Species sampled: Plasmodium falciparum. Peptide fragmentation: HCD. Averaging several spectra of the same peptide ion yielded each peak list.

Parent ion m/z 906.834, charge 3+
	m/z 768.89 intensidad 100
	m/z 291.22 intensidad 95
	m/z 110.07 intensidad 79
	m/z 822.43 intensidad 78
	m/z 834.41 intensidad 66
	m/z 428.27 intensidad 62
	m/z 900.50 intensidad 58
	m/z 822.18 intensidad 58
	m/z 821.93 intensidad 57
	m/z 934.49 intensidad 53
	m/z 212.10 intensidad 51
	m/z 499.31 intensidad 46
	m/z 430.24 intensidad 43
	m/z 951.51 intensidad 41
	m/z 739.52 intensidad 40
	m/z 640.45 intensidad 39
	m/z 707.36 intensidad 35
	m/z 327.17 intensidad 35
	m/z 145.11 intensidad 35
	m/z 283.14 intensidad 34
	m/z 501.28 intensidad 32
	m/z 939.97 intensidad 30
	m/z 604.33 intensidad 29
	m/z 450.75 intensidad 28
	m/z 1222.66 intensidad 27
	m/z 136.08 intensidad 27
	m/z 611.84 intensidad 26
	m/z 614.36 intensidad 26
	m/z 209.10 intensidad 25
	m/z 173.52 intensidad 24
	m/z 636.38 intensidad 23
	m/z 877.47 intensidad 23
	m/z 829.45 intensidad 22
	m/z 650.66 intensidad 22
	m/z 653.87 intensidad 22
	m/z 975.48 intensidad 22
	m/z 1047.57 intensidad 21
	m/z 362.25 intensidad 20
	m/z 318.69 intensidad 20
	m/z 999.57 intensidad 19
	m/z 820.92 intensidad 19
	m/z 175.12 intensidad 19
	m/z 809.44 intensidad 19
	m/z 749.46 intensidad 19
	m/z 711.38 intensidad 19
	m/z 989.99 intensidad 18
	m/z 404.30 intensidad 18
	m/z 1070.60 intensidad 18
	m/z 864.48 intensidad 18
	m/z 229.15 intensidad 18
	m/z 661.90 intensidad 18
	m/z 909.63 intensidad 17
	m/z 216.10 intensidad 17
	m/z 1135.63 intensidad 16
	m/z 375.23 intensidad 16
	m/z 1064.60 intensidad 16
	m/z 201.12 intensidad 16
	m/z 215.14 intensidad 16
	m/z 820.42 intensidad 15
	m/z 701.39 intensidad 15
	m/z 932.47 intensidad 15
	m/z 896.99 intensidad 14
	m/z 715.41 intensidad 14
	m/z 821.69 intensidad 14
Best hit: [iTRAQ4plex]-LGVLLVGIGGNNATTM[Oxidation]LGGIC[Carbamidomethyl]ANAK[iTRAQ4plex], 0.90
Mods: an iTRAQ 4-plex tag on the N-terminus, oxidation on M16, carbamidomethylation on C21 and an iTRAQ 4-plex tag on K25 | Calculated mass: 2717.4812 Da | Share of listed intensity explained: 19% | Order not shown by the fragments: L1-L5, G7-I8, G9-M16, G19-I20, C21-N23
Fragment assignments: intact tag at 145.11 | y1 at 291.22 | y2 at 362.25 | b5 at 640.45 | y5 at 707.36 | b6 at 739.52 | y7 at 877.47 | b8 at 909.63 | y8 at 934.49 | y9 at 1047.57